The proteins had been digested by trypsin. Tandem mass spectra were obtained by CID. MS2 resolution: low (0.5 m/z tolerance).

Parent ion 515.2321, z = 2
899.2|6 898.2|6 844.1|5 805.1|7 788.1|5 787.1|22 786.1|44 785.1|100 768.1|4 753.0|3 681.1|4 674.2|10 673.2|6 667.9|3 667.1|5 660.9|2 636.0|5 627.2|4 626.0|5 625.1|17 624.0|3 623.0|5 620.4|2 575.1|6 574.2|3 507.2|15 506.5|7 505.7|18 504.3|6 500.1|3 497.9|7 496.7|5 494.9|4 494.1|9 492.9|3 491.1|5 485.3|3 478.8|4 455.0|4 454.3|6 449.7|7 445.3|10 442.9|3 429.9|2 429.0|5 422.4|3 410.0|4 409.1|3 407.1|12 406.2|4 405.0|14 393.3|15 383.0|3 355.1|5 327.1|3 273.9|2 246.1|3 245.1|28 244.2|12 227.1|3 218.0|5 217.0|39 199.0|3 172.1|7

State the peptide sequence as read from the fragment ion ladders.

Neutral mass 1028.450 Da (precursor m/z 515.2321, 2+).

y fragments, read from the C-terminus, starting with one water and one proton (19.018):
y2 244.2: +225.2 = a gap that could be K/Q + P
y3 407.1: +162.9 = Y
y4 494.1: +87.0 = S
y5 625.1: +131.0 = M
y6 785.1: +160.0 = C(+57.02)
y7 898.2: +113.1 = L/I
From: last y ion; to: whole peptide (MH+); difference: 131.3 = M

b fragments, read from the N-terminus, starting with one proton (1.007):
b2 245.1: +244.1 = a gap that could be D + E, or F + P, or L/I + M, or M(+15.99) + P
b3 405.0: +159.9 = C(+57.02)
b5 623.0: +218.0 = a gap that could be A + F, or A + M(+15.99), or M + S
Beyond the last b ion, up to the whole peptide (MH+, less water): 388.4 = a gap, not read here

These singly charged ions give only part of the sequence: MLC[+57.0215]MSY{225.2}. L is written for L/I.

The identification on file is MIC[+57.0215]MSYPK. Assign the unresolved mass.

Gap 225.2 -> PK (225.148)
Its calculated mass is 1028.449 Da, and the precursor gives 1028.450.

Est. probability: 99%
Peak labels: 217.0: a2 | 244.2: y2 | 245.1: b2 | 393.3: y6++ | 405.0: b3 | 406.2: b3 13C | 407.1: y3 | 494.1: y4 | 623.0: b5 | 625.1: y5 | 626.0: y5 13C | 785.1: y6 | 898.2: y7